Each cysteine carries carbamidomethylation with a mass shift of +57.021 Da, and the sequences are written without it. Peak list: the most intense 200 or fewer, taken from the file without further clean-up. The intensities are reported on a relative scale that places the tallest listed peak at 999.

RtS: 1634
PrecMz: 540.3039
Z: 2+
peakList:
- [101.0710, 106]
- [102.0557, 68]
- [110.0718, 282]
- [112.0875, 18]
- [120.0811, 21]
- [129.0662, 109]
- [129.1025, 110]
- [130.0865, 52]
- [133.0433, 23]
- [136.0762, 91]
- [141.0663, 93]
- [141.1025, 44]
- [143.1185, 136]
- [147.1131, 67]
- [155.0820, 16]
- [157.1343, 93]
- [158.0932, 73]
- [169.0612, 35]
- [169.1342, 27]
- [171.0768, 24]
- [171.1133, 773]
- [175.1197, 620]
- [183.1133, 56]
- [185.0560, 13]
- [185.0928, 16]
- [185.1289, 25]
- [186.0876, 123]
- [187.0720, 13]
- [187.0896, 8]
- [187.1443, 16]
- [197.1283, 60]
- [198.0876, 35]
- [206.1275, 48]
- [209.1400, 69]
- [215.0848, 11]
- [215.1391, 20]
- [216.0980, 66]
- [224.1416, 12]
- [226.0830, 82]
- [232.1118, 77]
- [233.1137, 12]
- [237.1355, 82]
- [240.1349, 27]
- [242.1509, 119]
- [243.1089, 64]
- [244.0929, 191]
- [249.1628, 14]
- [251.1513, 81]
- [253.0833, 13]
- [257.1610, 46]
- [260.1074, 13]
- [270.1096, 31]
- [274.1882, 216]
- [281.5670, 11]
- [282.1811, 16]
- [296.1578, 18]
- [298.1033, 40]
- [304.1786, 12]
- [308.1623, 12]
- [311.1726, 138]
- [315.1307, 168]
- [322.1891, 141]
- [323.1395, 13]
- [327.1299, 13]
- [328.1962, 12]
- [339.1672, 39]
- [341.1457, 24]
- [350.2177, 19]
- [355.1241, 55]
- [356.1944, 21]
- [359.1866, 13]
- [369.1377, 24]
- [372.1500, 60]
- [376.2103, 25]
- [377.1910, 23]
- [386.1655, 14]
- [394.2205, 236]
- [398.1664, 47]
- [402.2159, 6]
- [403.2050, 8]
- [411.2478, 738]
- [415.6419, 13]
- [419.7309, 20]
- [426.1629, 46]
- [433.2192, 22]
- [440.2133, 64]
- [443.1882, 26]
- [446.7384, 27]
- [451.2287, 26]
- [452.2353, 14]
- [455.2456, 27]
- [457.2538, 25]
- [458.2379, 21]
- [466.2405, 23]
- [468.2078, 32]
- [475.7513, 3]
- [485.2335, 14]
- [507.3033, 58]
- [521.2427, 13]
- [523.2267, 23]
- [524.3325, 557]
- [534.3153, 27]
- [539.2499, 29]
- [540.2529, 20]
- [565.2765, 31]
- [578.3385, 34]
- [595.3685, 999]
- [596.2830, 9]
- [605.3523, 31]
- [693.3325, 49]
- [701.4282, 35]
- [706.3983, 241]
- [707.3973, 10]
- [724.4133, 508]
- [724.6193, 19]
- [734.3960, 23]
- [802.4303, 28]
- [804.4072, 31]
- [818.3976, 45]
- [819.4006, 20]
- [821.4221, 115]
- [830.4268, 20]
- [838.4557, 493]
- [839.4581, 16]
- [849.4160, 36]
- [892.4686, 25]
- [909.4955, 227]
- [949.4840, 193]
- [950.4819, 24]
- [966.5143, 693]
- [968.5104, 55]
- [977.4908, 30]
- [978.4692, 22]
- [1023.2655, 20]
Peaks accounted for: [(175.1197, "y1"), (274.1882, "y2"), (411.2478, "y3"), (524.3325, "y4"), (595.3685, "y5"), (724.4133, "y6"), (838.4557, "y7"), (419.7309, "y7 2+"), (909.4955, "y8"), (455.2456, "y8 2+"), (966.5143, "y9"), (171.1133, "b2"), (242.1509, "b3"), (356.1944, "b4"), (485.2335, "b5"), (158.0932, "y1-NH3"), (257.1610, "y2-NH3"), (394.2205, "y3-NH3"), (507.3033, "y4-NH3"), (578.3385, "y5-NH3"), (706.3983, "y6-H2O"), (821.4221, "y7-NH3"), (892.4686, "y8-NH3"), (446.7384, "y8-NH3 2+"), (949.4840, "y9-NH3"), (224.1416, "b3-H2O"), (339.1672, "b4-NH3"), (468.2078, "b5-NH3"), (143.1185, "a2"), (328.1962, "a4"), (101.0710, "internal GA-CO"), (129.0662, "internal GA"), (157.1343, "internal AI-CO"), (185.1289, "internal AI"), (186.0876, "internal AN"), (209.1400, "internal HV-CO"), (216.0980, "internal NE-CO"), (226.0830, "internal NE-H2O"), (237.1355, "internal HV"), (243.1089, "internal GAN"), (244.0929, "internal NE"), (251.1513, "internal IH"), (315.1307, "internal ANE"), (322.1891, "internal AIH"), (350.2177, "internal IHV"), (372.1500, "internal GANE"), (386.1655, "internal ANEA"), (451.2287, "internal EAIH"), (102.0557, "Imm-E"), (110.0718, "Imm-H"), (112.0875, "Imm-R-NH3"), (187.0896, "internal AN iso1"), (452.2353, "internal EAIH iso1"), (707.3973, "y6-H2O iso1"), (839.4581, "y7 iso1"), (950.4819, "y9-NH3 iso1")]
Rank 1: LGANEAIHVR 99%
PTMs: none | Formula: C46H78N16O14 | Calculated mass: 1078.5883 Da | Explained intensity: 79% | Cleavages seen: 9 of 9 | From protein: Large ribosomal subunit protein bL25 (rplY, A0AA87TEQ7) | Residues: 150-159 | Observed mass: 1078.593 Da | Order not shown by the fragments: none

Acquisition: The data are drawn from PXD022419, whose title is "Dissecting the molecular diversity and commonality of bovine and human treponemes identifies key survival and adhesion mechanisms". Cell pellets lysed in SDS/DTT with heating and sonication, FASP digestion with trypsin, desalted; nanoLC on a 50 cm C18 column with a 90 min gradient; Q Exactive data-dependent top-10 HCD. The sample: organism: Treponema sp. T19; material: cell pellet. The proteins had been digested by trypsin. Instrument: Q Exactive.